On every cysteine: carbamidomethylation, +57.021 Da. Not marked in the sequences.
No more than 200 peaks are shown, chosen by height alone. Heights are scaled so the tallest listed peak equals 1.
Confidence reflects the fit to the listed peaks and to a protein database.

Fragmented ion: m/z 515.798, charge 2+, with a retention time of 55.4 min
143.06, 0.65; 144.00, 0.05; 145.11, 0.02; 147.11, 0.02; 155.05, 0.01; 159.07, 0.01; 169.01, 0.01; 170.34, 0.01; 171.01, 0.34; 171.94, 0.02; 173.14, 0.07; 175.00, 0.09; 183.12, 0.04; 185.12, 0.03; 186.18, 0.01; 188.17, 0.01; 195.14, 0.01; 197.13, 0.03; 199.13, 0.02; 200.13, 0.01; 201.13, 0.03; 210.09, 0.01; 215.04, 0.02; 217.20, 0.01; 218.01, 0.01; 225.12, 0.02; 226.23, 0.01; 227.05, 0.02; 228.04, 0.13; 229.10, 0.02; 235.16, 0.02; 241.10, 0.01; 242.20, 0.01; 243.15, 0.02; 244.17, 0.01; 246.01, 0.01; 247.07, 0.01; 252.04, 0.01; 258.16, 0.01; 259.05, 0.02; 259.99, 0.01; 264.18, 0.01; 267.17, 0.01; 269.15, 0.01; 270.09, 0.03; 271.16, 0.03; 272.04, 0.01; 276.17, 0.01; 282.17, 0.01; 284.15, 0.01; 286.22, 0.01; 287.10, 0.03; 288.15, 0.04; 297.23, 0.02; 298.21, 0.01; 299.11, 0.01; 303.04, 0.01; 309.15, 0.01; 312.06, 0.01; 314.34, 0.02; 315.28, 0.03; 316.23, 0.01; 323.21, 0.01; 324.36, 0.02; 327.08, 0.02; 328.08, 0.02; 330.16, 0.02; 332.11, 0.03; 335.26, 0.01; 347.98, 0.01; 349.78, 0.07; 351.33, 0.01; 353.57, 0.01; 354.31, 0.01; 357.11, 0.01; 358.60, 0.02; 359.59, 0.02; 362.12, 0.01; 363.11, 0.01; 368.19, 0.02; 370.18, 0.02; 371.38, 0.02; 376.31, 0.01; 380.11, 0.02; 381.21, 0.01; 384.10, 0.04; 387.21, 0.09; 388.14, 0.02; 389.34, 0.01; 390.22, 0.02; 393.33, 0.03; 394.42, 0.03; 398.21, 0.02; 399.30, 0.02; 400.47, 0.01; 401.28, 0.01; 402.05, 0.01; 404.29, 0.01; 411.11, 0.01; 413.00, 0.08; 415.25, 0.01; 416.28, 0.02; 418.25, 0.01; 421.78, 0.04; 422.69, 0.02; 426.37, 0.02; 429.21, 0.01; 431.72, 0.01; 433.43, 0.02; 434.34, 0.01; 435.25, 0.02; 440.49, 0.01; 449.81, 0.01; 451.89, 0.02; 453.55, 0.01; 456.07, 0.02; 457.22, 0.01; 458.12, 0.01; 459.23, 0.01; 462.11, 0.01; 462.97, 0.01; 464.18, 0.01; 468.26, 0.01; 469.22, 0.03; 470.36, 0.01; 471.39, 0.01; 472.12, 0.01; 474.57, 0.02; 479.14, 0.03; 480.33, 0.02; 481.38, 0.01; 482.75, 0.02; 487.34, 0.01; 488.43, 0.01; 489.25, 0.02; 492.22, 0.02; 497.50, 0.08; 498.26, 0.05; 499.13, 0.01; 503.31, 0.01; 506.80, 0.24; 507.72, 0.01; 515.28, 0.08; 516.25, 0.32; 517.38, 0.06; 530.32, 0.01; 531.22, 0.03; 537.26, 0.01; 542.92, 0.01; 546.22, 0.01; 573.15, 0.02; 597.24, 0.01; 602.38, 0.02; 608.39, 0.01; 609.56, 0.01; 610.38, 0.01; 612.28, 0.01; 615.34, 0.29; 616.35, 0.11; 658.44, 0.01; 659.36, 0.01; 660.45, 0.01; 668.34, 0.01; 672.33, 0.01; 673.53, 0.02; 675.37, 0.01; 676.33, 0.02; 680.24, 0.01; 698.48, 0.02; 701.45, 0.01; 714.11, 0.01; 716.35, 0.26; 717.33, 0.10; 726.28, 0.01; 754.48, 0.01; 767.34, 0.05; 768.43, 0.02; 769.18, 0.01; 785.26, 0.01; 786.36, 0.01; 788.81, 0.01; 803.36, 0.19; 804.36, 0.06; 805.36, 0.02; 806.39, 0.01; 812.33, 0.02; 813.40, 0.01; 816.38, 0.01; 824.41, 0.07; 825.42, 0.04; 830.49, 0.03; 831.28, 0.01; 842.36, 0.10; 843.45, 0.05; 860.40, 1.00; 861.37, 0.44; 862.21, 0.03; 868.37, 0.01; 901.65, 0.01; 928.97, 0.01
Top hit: GLGSTVEVLR 0.99
Mods: none
Bond coverage: 7 of 9
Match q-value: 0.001
Protein: Isochorismatase family protein (HMPREF0389_00067, D6GR63)
Residues: 56-65
Species: Filifactor alocis
Measured neutral mass: 1029.581 Da
Peak identities: 175.00: y1 | 288.15: y2 | 387.21: y3 | 615.34: y5 | 716.35: y6 | 358.60: y6(2+) | 803.36: y7 | 860.40: y8 | 171.01: b2 | 228.04: b3 | 270.09: y2-H2O | 370.18: y3-NH3 | 842.36: y8-H2O | 398.21: b5-H2O | 143.06: a2 | 287.10: a4 | 506.80: precursor-H2O(2+) | 388.14: y3 13C | 616.35: y5 13C | 717.33: y6 13C | 804.36: y7 13C | 861.37: y8 13C

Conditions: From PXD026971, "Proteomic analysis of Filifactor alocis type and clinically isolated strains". Sample: Filifactor alocis. For digestion, trypsin was used. The spectra come from Orbitrap Fusion, and fragmentation was by HCD. Expect fragment mass errors of up to 0.5 m/z.